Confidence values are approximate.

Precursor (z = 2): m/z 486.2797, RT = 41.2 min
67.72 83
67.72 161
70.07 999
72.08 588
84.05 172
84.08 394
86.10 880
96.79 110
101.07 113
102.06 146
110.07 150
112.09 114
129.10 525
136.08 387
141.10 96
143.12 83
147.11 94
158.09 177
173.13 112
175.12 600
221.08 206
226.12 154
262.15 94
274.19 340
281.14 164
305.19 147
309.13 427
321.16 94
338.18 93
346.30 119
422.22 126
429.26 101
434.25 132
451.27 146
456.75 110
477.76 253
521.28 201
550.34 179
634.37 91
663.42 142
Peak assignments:
y1 +R	175.12
y2 +Y	338.18
y3 +L	451.27
y4 +V	550.34
y5 +L	663.42
y6^2 +H[Carbamidomethyl]	429.26
b2 +NH[Carbamidomethyl]	309.13
b3 +L	422.22
b4 +V	521.28
b5 +L	634.37
y1-17	158.09
y2-17	321.16
y3-17	434.25
a2	281.14
precursor-17^2	477.76
immonium V	72.08
immonium L/I	86.10
immonium H	110.07
immonium R-17	112.09
immonium Y	136.08
Ranked matches:
1. NH[Carbamidomethyl]LVLYR | fair
2. [Carbamidomethyl]-NHLVLYR | speculative
The fragments leave the site open.

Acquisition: Organism: Mus musculus. Experimental condition: strain: AML12; material: extracellular vesicles from hepatocyte conditioned medium; genotype: wild type; medium: serum-free medium; time: 48 h conditioning; extract: ultracentrifugation EV pellet. Proteins were proteolysed with trypsin. The experiment used Q Exactive as its mass spectrometer.